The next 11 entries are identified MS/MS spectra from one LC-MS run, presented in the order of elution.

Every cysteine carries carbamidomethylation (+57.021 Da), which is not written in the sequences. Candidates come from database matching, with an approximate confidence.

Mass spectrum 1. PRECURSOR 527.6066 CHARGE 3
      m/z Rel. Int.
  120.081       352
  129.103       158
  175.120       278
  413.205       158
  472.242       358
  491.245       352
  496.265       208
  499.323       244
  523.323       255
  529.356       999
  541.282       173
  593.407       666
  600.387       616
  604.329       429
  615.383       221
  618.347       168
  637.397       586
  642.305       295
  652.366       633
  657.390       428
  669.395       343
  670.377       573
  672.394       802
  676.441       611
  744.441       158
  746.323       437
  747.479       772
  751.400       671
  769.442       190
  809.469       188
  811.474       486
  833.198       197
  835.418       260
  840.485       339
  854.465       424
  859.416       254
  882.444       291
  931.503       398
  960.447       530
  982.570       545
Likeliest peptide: VAETAVQMFITQDK (probable, 90%)
Assignments:
imm(F) 120.081
y1-H2O 129.103
b5 472.242
y4 491.245
y5 604.329
y6 751.400
y7 882.444
b9-NH3 960.447

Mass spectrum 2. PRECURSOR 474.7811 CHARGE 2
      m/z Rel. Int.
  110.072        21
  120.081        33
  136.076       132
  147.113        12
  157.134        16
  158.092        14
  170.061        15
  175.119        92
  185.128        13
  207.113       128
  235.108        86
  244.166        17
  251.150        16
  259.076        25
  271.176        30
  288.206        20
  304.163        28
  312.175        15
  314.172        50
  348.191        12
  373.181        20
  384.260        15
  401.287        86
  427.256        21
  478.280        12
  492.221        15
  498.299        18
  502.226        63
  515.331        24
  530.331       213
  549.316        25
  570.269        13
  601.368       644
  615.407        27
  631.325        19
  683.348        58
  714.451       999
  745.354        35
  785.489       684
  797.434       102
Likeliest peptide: YALAELLR (confident, 99%)
Assignments:
imm(Y) 136.076
AL-CO internal 157.134
y1-NH3 158.092
y1 175.119
AL internal 185.128
a2 207.113
b2 235.108
y2-NH3 271.176
y2 288.206
LAE internal 314.172
b3 348.191
y3-NH3 384.260
y3 401.287
LAEL internal 427.256
y4 530.331
y5 601.368
y6 714.451
y7 785.489

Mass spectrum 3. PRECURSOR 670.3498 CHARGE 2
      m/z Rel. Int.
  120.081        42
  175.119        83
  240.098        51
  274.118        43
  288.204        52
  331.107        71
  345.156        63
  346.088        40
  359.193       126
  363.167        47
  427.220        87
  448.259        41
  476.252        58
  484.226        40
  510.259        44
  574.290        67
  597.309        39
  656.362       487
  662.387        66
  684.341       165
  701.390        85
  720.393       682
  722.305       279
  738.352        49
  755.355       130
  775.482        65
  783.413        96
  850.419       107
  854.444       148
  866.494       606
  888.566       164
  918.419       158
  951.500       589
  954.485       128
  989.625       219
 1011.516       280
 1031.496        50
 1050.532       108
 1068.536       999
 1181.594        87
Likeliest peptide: GTIGGSFPSLEFK (probable, 90%)
Assignments:
imm(F) 120.081
PSLE internal 427.220
PSLEF internal 574.290
y6 720.393
y7-NH3 850.419
y8 954.485
y9 1011.516
y10-H2O 1050.532
y10 1068.536

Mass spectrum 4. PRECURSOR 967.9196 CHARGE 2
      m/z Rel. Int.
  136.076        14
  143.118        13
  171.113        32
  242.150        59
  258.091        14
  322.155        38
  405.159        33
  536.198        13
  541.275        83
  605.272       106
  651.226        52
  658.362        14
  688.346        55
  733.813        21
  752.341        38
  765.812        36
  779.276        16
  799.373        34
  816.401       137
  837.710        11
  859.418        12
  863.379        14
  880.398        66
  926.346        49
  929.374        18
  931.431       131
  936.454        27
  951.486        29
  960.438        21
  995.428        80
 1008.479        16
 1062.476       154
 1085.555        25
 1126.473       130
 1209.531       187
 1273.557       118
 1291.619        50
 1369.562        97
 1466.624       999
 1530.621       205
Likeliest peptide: AVAYPCFMDQFPADM(+15.99)R (confident, 99%)
Assignments:
imm(Y) 136.076
a2 143.118
b2 171.113
b3 242.150
y2 322.155
PCF internal 405.159
PCFM internal 536.198
y5-CH4SO 541.275
y5 605.272
PCFMD internal 651.226
y6-CH4SO 688.346
y12-CH4SO(2+) 733.813
y6 752.341
y12(2+) 765.812
y7-CH4SO 816.401
y7-NH3 863.379
y7 880.398
y8-CH4SO 931.431
y8 995.428
y9-CH4SO 1062.476
y9 1126.473
y10-CH4SO 1209.531
y11-CH4SO 1369.562
y12-CH4SO 1466.624
y12 1530.621

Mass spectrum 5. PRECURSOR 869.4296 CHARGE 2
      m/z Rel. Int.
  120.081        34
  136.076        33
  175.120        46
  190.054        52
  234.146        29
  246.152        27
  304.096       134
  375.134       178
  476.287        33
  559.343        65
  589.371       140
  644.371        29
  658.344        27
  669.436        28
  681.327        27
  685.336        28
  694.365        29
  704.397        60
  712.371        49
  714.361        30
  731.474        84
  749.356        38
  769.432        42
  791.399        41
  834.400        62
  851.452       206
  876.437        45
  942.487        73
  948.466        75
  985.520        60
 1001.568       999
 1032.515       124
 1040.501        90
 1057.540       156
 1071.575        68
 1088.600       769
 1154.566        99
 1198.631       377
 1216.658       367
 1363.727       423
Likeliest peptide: (+42.01)-M(+15.99)NAFQSPSLDITISR (confident, 99%)
Assignments:
imm(F) 120.081
y1 175.120
b1 190.054
b2 304.096
b3 375.134
y4 476.287
y5 589.371
y6 704.397
y9 1001.568
y10-NH3 1071.575
y10 1088.600
y11 1216.658
y12 1363.727

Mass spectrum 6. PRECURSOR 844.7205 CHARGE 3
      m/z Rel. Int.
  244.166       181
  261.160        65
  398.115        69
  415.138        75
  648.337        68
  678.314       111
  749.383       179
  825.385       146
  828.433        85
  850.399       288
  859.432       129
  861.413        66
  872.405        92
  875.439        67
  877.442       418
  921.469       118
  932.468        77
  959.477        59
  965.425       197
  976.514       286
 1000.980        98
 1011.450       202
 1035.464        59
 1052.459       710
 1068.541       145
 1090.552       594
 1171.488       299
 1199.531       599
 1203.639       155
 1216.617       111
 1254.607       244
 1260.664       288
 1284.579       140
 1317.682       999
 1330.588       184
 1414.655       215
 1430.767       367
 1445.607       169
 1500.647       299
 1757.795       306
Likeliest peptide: CNGTVGSITDLCGEFGKTEFDPK (probable, 90%)
Assignments:
y2 244.166
b4-H2O 415.138
y15(2+) 872.405
y8 921.469
y18(2+) 1000.980
y9 1068.541
y11 1254.607
y12 1414.655

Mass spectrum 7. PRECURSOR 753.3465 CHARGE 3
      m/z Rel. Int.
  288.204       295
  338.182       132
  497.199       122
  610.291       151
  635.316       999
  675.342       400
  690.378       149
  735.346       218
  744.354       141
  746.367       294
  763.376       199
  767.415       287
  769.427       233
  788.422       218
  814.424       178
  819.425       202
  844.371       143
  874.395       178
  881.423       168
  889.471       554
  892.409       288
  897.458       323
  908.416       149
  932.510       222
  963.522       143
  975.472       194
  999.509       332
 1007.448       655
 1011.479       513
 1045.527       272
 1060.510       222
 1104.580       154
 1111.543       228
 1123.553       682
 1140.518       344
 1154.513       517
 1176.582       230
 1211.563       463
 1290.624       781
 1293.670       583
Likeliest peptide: LVSM(+15.99)PCWTLFDEQPAEYR (probable, 90%)
Assignments:
y2 338.182
y5 635.316
y6 763.376
y7 892.409
y8 1007.448
y9 1154.513

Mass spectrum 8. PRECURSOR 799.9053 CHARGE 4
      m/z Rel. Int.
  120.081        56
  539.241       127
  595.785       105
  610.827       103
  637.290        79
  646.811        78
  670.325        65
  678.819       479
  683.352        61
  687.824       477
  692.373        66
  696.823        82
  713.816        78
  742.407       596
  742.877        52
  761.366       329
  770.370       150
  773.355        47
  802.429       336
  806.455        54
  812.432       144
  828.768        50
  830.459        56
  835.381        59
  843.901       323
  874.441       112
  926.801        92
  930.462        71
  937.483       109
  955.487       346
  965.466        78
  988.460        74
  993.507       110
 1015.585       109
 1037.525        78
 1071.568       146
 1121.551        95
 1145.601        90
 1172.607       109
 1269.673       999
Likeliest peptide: GGTHNAHTTAELTTFFVAAPTDTLPELLDR (probable, 90%)
Assignments:
imm(F) 120.081
b11(2+) 539.241
b12(2+) 595.785
b13-H2O(2+) 637.290
b14-H2O(2+) 687.824
b14(2+) 696.823
y6 742.407
b15-H2O(2+) 761.366
b15(2+) 770.370
b16-NH3(2+) 835.381
b16(2+) 843.901
y9 1071.568
y10 1172.607
y11 1269.673

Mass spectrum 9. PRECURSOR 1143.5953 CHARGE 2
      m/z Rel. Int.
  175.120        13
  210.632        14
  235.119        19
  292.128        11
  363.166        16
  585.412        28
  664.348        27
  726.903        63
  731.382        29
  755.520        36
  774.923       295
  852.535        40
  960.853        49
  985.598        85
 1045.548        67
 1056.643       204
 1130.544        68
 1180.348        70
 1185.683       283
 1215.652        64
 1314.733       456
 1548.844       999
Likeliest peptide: ASFGLFDPHEEATEAVLALLR (probable, 90%)
Assignments:
y1 175.120
PH internal 235.119
SFG internal 292.128
b4 363.166
y5 585.412
y7 755.520
y14(2+) 774.923
y9 985.598
y10 1056.643
y11 1185.683
y12 1314.733
y14 1548.844

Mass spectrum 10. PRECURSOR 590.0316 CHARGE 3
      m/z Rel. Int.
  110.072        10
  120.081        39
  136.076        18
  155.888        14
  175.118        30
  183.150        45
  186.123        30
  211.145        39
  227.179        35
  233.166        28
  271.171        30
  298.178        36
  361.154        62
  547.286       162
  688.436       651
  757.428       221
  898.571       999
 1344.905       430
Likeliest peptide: KVGDFPLLPLSLLLSR (probable, 90%)
Assignments:
imm(F) 120.081
y1 175.118
b2-NH3 211.145
PLS internal 298.178
b5 547.286
y6 688.436
b7 757.428
y8 898.571

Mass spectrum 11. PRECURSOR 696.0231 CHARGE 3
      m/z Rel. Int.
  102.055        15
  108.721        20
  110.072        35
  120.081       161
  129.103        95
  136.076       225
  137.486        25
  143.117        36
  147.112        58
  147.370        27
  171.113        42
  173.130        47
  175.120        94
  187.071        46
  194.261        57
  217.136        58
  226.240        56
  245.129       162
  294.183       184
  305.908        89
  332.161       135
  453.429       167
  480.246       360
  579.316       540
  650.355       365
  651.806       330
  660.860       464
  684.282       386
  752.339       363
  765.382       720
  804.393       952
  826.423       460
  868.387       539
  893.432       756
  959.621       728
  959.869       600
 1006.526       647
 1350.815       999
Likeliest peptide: DPFSPFLLYLQDAVGEFK (confident, 99%)
Assignments:
imm(E) 102.055
imm(F) 120.081
y1-H2O 129.103
imm(Y) 136.076
AV-CO internal 143.117
y1 147.112
AV internal 171.113
DA internal 187.071
PF-CO internal 217.136
PF internal 245.129
y2 294.183
a3 332.161
y4 480.246
y5 579.316
y6 650.355
y7 765.382
b7 804.393
y8 893.432
y9 1006.526

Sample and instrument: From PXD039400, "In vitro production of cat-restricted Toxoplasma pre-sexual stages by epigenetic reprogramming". The study covers Homo sapiens and Toxoplasma gondii RH. Sample details: strain: RH AP2XII-1 mAID / AP2XI-2 mAID; material: infected human foreskin fibroblast cells; genotype: AP2XII-1 and AP2XI-2 conditional double knockdown (auxin-inducible degron); treatment: indole-3-acetic acid (AP2 depletion); time: 48 h; medium: DMEM with 10% fetal bovine serum. The enzyme used for digestion was trypsin. Run on Q Exactive HF.